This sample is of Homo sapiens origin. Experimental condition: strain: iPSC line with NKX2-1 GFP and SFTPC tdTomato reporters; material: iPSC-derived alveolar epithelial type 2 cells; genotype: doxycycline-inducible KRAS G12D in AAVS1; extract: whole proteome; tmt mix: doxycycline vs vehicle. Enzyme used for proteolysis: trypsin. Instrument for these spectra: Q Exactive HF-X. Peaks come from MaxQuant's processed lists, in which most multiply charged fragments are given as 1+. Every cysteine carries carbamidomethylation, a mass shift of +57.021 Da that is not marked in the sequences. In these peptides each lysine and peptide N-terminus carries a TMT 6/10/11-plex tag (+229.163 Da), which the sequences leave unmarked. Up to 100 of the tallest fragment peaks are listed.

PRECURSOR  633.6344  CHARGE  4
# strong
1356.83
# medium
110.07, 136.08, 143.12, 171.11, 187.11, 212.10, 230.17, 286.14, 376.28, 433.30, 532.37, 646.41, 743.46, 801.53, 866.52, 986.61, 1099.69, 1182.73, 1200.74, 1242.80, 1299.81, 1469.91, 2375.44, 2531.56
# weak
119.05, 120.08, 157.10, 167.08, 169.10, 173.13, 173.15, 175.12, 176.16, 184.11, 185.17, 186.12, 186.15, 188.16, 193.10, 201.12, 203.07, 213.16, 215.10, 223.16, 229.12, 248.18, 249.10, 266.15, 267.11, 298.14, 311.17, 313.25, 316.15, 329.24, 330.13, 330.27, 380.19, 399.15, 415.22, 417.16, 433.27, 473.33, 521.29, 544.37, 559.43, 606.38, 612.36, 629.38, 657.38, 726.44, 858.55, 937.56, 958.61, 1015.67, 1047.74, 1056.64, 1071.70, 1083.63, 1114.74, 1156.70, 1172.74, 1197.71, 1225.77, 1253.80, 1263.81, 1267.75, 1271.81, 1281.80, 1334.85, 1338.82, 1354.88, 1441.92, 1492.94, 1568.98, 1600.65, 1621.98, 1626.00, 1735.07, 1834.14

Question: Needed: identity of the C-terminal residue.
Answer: Lysine, symbol K.

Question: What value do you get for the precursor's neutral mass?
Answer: 2530.508 Da, from (m/z − 1.00728) × 4.

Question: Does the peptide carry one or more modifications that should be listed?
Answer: None.

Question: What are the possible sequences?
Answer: VKDGQLTVGLVGYPNVGK (confidence 0.99)

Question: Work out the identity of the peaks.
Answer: [(376.28, "y1"), (433.30, "y2"), (532.37, "y3"), (646.41, "y4"), (743.46, "y5"), (329.24, "b1"), (801.53, "b3"), (858.55, "b4"), (986.61, "b5"), (1099.69, "b6"), (1200.74, "b7"), (1299.81, "b8"), (1356.83, "b9"), (1469.91, "b10"), (1568.98, "b11"), (1626.00, "b12"), (726.44, "y5-17"), (1182.73, "b7-18"), (1281.80, "b8-18"), (1338.82, "b9-18"), (958.61, "a5"), (1071.70, "a6"), (1172.74, "a7"), (1271.81, "a8"), (1441.92, "a10"), (629.38, "precursor-17^4"), (143.12, "internal GL-28"), (157.10, "internal VG"), (171.11, "internal GL"), (173.13, "internal TV-28"), (184.11, "internal PN-28"), (185.17, "internal LV-28"), (201.12, "internal TV"), (212.10, "internal PN"), (213.16, "internal LV"), (311.17, "internal PNV"), (136.08, "imm(Y)"), (230.17, "intact tag")]

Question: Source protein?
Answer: Large subunit GTPase 1 homolog (LSG1, Q9H089), residues 382 to 399.

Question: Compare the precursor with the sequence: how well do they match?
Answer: Computed m/z 633.6346, giving -0.3 ppm error.

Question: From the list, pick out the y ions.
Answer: y1, y2, y3, y4 and y5.

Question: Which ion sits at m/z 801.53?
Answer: That peak, m/z 801.53, is b3: the first 3 residues (VKD), charge 1+.